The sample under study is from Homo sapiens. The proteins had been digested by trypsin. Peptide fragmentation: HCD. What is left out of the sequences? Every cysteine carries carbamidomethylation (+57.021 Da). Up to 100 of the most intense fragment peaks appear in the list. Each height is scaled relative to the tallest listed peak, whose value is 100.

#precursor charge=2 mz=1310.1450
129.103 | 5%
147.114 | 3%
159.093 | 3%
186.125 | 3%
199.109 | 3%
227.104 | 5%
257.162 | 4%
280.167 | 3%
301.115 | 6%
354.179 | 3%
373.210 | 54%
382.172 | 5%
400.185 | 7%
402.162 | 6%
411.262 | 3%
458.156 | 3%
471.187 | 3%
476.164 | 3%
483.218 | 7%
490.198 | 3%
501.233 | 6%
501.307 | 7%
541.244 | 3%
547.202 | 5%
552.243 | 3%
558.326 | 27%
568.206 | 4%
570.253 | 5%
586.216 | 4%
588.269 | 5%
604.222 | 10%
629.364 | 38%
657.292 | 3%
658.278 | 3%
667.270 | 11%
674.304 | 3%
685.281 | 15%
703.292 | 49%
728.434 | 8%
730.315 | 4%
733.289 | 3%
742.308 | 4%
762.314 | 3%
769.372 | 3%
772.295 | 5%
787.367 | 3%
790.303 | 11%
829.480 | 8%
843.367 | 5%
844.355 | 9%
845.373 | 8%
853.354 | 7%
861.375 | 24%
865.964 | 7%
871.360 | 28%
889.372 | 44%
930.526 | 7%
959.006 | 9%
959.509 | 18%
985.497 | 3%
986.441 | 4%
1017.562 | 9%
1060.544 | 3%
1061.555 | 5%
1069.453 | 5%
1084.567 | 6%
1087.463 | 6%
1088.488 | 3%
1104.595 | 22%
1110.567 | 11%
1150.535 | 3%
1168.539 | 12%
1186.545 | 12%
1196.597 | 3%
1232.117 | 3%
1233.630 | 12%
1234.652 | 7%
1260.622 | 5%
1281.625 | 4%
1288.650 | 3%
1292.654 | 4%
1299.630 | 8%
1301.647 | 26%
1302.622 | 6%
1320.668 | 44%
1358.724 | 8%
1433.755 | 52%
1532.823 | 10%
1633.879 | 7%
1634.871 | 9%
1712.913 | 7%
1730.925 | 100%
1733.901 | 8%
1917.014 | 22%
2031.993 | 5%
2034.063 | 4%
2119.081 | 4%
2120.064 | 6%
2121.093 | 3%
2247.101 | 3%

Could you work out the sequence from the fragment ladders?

Neutral precursor mass: 2618.275 Da, from m/z 1310.1450 at charge 2+.

y ions read from the C-terminal end; the starting point is water plus a proton (19.018):
y1 147.114: +128.096 = K
y3 373.210: +226.096 = possibly E + P (order not shown)
y4 501.307: +128.097 = K
y5 558.326: +57.019 = G
y6 629.364: +71.038 = A
y7 728.434: +99.070 = V
y8 829.480: +101.046 = T
y9 930.526: +101.046 = T
y10 1017.562: +87.036 = S
y11 1104.595: +87.033 = S
y12 1233.630: +129.035 = E
y13 1320.668: +87.038 = S
y14 1433.755: +113.087 = L/I
y15 1532.823: +99.068 = V
y16 1633.879: +101.056 = T
y17 1730.925: +97.046 = P
y18 1917.014: +186.089 = W
y20 2119.081: +202.067 = possibly A + M, or D + S (order not shown)
MH+ exceeds the last y ion by 500.20, corresponding to an unread stretch

In the b series, reading runs from the N-terminus and begins at a proton (1.007):
b? 400.185: +399.178 = an unread stretch
b? 501.233: +101.048 = T
b? 588.269: +87.036 = S
b? 703.292: +115.023 = D
b? 889.372: +186.080 = W
b? 1087.463: +198.091 = possibly P + T (order not shown)
b? 1186.545: +99.082 = V
b? 1299.630: +113.085 = L/I
b? 2247.101: +947.471 = an unread stretch
Subtracting water and the last b ion from MH+: 354.17 = an unread stretch

What the steps support is [399.178 Da]TSDWPTVLSESSTTVAGK[226.096 Da]K; they leave the rest open. Each L may be isoleucine.

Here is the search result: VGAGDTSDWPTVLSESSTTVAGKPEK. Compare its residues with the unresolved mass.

VGAGD weighs 399.175, for the gap of 399.178.
PE weighs 226.095, for the gap of 226.096.
Peptide mass: 2618.271 Da (calculated).

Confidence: 0.99
Marked peaks: a2 (129.103); y1 (147.114); immonium W (159.093); GK internal (186.125); PT internal (199.109); PE internal (227.104); AGK internal (257.162); GAGD internal (301.115); y3 (373.210); b5-H2O (382.172); b5 (400.185); PTVL internal (411.262); b6-H2O (483.218); TSDW internal (490.198); b6 (501.233); y4 (501.307); y5 (558.326); b7-H2O (570.253); b7 (588.269); y6 (629.364); b8-H2O (685.281); b8 (703.292); y7 (728.434); y8 (829.480); a9 (861.375); y17++ (865.964); b9-H2O (871.360); b9 (889.372); y9 (930.526); y18++ (959.006); y18++ iso1 (959.509); y10 (1017.562); b11-H2O (1069.453); b11 (1087.463); y11 (1104.595); y21++ (1110.567); b12-H2O (1168.539); b12 (1186.545); y23++ (1196.597); y24++ (1232.117); y12 (1233.630); y25++ (1260.622); b13-H2O (1281.625); b13 (1299.630); p-NH3++ (1301.647); y13 (1320.668); y14 (1433.755); y15 (1532.823); y16 (1633.879); y16 iso1 (1634.871); y17-H2O (1712.913); y17 (1730.925); y18 (1917.014); y20 (2119.081); b23 (2247.101)